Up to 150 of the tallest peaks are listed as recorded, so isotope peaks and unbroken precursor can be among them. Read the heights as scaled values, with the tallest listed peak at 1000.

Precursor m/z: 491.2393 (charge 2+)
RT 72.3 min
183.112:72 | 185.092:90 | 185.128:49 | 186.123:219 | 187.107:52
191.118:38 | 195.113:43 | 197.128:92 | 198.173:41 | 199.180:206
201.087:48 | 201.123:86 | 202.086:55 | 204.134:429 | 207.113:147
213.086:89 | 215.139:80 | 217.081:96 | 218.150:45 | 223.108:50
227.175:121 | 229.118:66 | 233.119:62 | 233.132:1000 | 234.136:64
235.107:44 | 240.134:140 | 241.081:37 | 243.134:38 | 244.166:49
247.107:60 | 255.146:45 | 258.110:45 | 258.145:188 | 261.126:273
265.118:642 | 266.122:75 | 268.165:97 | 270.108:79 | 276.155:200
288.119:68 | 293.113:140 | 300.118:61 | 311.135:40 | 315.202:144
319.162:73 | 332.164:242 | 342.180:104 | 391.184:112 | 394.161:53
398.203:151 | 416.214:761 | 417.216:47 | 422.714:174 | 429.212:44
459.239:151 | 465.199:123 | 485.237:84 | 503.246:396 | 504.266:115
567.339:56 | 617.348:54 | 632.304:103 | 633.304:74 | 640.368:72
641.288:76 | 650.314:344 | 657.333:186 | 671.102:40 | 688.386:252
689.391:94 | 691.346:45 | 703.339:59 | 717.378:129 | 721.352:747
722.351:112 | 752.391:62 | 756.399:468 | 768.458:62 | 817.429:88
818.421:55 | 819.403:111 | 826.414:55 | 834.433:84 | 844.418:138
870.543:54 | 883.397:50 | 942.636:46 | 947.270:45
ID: M(ox)IAFSPDGK
Match probability: 99%
Mods: oxidation on M1
Elemental formula: C43H68N10O14S
Theoretical neutral mass: 980.4637 Da
Precursor mass error: +0.3 ppm
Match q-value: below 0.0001
Protein: WD-repeat family protein (CT1986, Q8KB12)
Species: Chlorobaculum tepidum
Observed mass: 980.464 Da
Labelled peaks: 233.132: a2, 416.214: y4, 721.352: y7, 204.134: y2, 503.246: y5, 650.314: y6, 261.126: b2, 332.164: b3, 186.123: y2-H2O, 459.239: precursor-CH4SO²⁺, 398.203: y4-H2O, 207.113: internal FS-CO, 722.351: y7 isotope, 632.304: y6-H2O, 268.165: b3-CH4SO, 197.128: b2-CH4SO, 185.092: internal SP, 213.086: internal PD, 834.433: y8, 485.237: y5-H2O, 270.108: internal PDG, 633.304: y6-H2O isotope, 319.162: y3, 234.136: a2 isotope, 300.118: internal SPD, 703.339: y7-H2O, 187.107: y2-NH3, 185.128: internal IA, 417.216: y4 isotope, 235.107: internal FS

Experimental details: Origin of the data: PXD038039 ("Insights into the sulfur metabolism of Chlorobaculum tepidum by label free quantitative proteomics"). Sample from Chlorobaculum tepidum TLS. Recorded for this sample: material: whole cell lysate; time: 40 hours post incubation. Digestion of the proteins employed trypsin. Fragmentation used: HCD.